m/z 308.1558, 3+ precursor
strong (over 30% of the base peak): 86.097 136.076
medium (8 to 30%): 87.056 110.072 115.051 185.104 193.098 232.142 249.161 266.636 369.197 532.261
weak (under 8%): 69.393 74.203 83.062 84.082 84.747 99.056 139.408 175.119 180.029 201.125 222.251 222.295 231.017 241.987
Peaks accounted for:
- y1, 175.12
- y2, 232.14
- y3, 369.20
- y3²⁺, 185.10
- y4, 532.26
- y4²⁺, 266.64
- b2, 115.05
- a2, 87.06
- immonium L/I, 86.10
- immonium H, 110.07
- immonium Y, 136.08
Putative peptide: GGYLYHGR, 99%
Mods: none
Elemental formula: C42H59N13O11
Monoisotopic mass: 921.4457 Da
Error: -0.1 ppm
Intensity explained: 71%
Protein: Large ribosomal subunit protein uL18 (rplR, Q04MM0)
Species: Streptococcus pneumoniae
Precursor neutral mass: 921.446 Da
Order not fixed by the main ion series: Y3-L4

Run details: Organisms in this study: Streptococcus pneumoniae TIGR4 and Streptococcus pneumoniae D39. Sample details: strain: D39; genotype: wild type; material: cell lysate; extract: size-exclusion fractions 4-5, >10 kDa, SDS-PAGE band. Digested with trypsin. The measurements used Q Exactive HF as the mass spectrometer and HCD for fragmentation.